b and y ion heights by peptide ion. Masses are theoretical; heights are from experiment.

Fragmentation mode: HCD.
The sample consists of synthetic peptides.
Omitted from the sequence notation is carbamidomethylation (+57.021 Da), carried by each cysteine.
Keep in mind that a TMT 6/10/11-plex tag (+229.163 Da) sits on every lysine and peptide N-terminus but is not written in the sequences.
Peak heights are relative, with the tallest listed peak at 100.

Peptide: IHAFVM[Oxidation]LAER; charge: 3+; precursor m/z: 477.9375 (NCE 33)
175.119	22	y1
240.660	100	b2(2+)
276.179	96	b3(2+)
304.162	6	y2
318.163	4	y5(2+)
343.254	32	b1
349.713	68	b4(2+)
367.697	8	y6(2+)
375.199	32	y3
399.247	24	b5(2+)
472.765	26	b6(2+)
480.313	79	b2
488.283	53	y4
529.307	3	b7(2+)
551.350	74	b3
635.318	38	y5
698.419	23	b4
734.387	18	y6
797.487	5	b5
881.455	6	y7
952.492	1	y8

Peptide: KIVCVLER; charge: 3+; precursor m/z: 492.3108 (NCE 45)
175.119	100	y1
294.218	37	b1(2+)
304.162	8	y2
350.760	44	b2(2+)
400.294	61	b3(2+)
417.246	9	y3
480.309	59	b4(2+)
529.843	7	b5(2+)
586.385	1	b6(2+)
587.428	10	b1
676.345	16	y5
700.512	4	b2
775.413	12	y6
799.581	4	b3
888.497	13	y7
959.611	4	b4

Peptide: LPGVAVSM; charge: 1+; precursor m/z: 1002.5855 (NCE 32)
237.090	4	y2
343.254	100	b1
407.196	1	y4
440.307	4	b2
497.328	17	b3
596.397	39	b4
660.339	61	y7
667.434	52	b5
766.502	31	b6
853.534	10	b7

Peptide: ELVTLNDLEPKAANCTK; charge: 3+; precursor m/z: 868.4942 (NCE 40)
359.213	100	b1
376.276	31	y1
472.297	95	b2
477.323	16	y2
571.365	75	b3
625.868	3	y7(2+)
637.354	18	y3
672.413	55	b4
674.395	71	y8(2+)
738.916	7	y9(2+)
751.397	22	y4
785.497	19	b5
795.458	12	y10(2+)
822.434	25	y5
852.971	3	y11(2+)
856.006	6	b11(2+)
891.524	3	b12(2+)
893.471	28	y6
899.540	12	b6
909.993	2	y12(2+)
927.043	2	b13(2+)
966.535	3	y13(2+)
984.064	1	b14(2+)
1014.567	58	b7
1017.059	4	y14(2+)
1066.593	2	y15(2+)
1114.604	2	b16(2+)
1123.135	1	y16(2+)
1127.651	11	b8
1250.729	4	y7
1256.694	17	b9
1347.782	19	y8
1476.824	2	y9

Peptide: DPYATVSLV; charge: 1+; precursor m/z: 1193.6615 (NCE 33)
345.197	100	b1
442.250	7	b2
605.313	35	b3
676.350	57	b4
777.398	69	b5
849.472	5	y8
876.466	48	b6
963.498	47	b7
1076.583	14	b8

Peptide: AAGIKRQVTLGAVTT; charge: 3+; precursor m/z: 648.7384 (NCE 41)
120.066	27	y1
221.113	33	y2
301.207	12	b1
372.244	7	b2
429.266	6	b3
450.308	7	b5(2+)
528.358	9	b6(2+)
542.350	53	b4
592.387	6	b7(2+)
641.922	6	b8(2+)
692.445	15	b9(2+)
748.987	13	b10(2+)
777.498	100	b11(2+)
813.017	53	b12(2+)
862.551	5	b13(2+)

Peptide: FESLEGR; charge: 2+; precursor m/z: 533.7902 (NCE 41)
175.119	50	y1
232.140	100	y2
361.183	6	y3
377.239	20	b1
474.267	5	y4
506.281	36	b2
561.299	26	y5
593.313	59	b3
690.342	10	y6
706.397	21	b4
835.440	13	b5